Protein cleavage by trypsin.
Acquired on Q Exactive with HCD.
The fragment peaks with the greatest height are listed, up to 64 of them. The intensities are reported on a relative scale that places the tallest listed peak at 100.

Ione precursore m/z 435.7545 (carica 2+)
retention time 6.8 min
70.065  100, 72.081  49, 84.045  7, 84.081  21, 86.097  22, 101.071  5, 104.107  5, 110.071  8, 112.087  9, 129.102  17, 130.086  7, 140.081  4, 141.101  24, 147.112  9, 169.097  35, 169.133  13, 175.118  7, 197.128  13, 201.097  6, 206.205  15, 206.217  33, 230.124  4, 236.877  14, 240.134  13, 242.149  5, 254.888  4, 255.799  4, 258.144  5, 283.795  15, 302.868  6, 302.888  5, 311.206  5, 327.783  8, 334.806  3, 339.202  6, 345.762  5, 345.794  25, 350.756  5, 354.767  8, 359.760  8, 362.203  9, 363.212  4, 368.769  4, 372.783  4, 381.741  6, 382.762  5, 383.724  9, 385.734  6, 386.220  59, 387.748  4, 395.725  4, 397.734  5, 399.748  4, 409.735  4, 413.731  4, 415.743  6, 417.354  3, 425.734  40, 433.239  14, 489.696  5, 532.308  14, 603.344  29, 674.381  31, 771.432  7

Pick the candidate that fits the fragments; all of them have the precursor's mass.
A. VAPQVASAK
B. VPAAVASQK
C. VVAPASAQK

Chosen: B (VPAAVASQK). Matched b and y ions stand at 4 for A, 10 for B and 4 for C.

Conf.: 0.99
Ions assigned: {"y1": 147.112, "y3": 362.203, "y4": 433.239, "y5": 532.308, "y6": 603.344, "y7": 674.381, "y8": 771.432, "y8²⁺": 386.220, "b2": 197.128, "b4": 339.202, "y1-H2O": 129.102, "y1-NH3": 130.086, "y2-NH3": 258.144, "a2": 169.133, "a4": 311.206, "PA-CO internal": 141.101, "PA internal": 169.097, "PAA internal": 240.134, "AAV internal": 242.149, "imm(P)": 70.065, "imm(V)": 72.081, "imm(Q-NH3)": 84.045, "imm(K-NH3)": 84.081, "imm(Q)": 101.071}